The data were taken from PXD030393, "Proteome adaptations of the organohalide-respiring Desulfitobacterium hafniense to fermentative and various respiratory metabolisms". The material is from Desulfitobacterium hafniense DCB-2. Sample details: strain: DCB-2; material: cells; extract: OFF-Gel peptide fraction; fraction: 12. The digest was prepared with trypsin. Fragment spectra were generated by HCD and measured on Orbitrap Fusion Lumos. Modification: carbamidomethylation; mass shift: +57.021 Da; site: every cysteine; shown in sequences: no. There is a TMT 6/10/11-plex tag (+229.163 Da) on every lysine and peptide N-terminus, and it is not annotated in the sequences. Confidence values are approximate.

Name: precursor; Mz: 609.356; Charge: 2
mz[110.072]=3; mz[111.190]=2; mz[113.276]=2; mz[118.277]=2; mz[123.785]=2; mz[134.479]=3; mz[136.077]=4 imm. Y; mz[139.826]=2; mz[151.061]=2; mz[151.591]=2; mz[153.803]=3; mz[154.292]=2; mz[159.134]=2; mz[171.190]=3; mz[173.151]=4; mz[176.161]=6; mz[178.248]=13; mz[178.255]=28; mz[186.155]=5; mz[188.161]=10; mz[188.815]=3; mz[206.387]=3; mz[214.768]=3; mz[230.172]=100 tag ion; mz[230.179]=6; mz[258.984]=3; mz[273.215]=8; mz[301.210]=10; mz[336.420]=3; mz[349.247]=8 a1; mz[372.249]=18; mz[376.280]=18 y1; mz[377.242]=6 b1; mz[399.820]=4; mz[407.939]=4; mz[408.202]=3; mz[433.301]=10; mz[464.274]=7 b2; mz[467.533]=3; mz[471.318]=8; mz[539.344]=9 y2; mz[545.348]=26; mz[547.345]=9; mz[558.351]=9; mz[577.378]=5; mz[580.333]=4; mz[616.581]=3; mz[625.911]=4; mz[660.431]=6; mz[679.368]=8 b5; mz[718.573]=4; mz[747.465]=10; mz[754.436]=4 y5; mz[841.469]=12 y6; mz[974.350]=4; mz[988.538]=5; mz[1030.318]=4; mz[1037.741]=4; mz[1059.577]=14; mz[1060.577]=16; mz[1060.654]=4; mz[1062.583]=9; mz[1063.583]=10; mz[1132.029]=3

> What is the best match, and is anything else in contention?
FSGSAYK
Probability: 85%
Competing matches: other (confidence 15%)
Likely interfering peptide: AAVSLNGK/2 at m/z 609.39, with b2 at 372.249, y2 at 433.301, b3 at 471.318, y3 at 547.345, b4 at 558.351, y4 at 660.431, y5 at 747.465